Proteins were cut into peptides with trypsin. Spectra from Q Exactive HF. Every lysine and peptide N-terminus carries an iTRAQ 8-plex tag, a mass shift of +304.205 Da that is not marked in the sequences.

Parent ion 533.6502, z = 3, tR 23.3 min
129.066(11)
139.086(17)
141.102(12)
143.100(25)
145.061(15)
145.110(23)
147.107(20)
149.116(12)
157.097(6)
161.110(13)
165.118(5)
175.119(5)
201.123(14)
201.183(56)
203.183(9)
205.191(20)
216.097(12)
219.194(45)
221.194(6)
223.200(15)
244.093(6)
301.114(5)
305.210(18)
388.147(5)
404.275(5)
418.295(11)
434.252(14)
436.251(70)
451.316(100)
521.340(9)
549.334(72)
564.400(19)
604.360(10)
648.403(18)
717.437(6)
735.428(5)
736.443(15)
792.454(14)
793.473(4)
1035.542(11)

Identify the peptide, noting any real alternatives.
MLVSGAGDIK - high

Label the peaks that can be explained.
* 129.066 = internal GA
* 145.061 = internal SG
* 216.097 = internal SGA
* 244.093 = internal AGD
* 301.114 = internal GAGD
* 305.210 = cleaved tag
* 436.251 = b1
* 451.316 = y1
* 521.340 = a2
* 549.334 = b2
* 564.400 = y2
* 648.403 = b3
* 735.428 = b4
* 736.443 = y4
* 792.454 = b5
* 1035.542 = b8

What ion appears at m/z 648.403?
The m/z 648.403 peak is b3, meaning the first 3 residues (MLV), charge 1+.

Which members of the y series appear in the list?
y1, y2 and y4.

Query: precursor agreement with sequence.
The calculated value is m/z 533.6514, and the resulting error is -2.2 ppm.

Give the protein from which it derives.
Chaperonin containing TCP1, subunit 6A (zeta 1) (A0A3Q1FPK8), residues 46 to 55; it is shared, with other genes numbering 1.